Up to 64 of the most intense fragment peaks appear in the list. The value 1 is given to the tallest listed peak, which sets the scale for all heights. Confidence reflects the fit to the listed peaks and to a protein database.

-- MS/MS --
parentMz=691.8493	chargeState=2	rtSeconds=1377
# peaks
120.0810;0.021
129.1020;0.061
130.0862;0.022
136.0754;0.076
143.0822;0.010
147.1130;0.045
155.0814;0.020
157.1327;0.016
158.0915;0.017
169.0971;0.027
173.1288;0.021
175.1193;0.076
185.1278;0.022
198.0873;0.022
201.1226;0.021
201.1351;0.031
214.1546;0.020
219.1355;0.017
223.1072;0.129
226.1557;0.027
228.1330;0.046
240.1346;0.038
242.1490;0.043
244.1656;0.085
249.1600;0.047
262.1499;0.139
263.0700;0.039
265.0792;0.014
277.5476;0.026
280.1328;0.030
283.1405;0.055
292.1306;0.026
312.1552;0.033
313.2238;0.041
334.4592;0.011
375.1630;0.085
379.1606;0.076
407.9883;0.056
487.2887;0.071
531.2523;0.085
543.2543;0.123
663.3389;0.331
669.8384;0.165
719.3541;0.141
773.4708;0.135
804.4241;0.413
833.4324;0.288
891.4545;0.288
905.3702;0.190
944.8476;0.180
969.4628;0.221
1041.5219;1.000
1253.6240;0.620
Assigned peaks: y_1-18 (129.1020), y_1-17 (130.0862), imm(Y) (136.0754), y_1 (147.1130), a_2 (223.1072), y_2-18 (226.1557), y_2 (244.1656), internal-PGYG (375.1630), b_3 (379.1606), y_5 (487.2887), y_8 (804.4241), y_9 (891.4545)
ID: SYQLSPGYGSVPK (99%)
Monoisotopic mass: 1381.6878 Da
Bond coverage: 6 of 12
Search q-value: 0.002
Protein: NIPSNAP domain-containing protein (CHLRE_01g015750v5, A0A2K3E5U6)

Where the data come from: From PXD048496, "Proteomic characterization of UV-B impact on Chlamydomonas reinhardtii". Sample species: Chlamydomonas reinhardtii. The sample: material: cells, membrane-enriched pellet; treatment: control (UV-B blocked); time: 16 h; medium: High Salt Medium. enzyme=trypsin. What were the spectra measured on? Q Exactive HF.